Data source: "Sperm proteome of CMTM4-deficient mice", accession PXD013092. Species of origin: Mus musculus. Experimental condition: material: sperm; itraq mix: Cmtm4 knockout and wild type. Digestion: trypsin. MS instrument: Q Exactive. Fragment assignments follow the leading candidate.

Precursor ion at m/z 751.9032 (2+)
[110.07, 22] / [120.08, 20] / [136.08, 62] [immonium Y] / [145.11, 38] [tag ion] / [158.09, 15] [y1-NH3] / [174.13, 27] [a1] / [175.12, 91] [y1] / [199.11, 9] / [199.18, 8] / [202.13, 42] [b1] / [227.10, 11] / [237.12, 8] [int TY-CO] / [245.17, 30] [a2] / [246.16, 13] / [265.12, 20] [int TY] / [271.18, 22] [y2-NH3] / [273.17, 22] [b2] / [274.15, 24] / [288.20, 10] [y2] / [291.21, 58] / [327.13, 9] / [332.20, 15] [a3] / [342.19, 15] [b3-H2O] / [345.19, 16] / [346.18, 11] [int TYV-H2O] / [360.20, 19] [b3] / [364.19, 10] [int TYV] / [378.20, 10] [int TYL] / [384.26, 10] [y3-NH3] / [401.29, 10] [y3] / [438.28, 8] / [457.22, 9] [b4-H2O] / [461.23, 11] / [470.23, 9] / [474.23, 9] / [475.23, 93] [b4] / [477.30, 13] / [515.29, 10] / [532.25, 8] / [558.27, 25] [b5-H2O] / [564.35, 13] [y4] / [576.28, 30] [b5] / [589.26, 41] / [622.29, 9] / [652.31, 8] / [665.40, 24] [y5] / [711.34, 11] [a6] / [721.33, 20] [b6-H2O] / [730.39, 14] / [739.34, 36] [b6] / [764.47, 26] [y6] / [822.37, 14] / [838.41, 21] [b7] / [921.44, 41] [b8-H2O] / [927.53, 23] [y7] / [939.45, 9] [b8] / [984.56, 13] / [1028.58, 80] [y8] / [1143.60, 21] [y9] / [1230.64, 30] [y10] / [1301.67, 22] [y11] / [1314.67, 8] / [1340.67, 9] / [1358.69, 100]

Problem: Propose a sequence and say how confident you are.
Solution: (itraq4)-GASDTYVTYLIR
Match confidence: 99%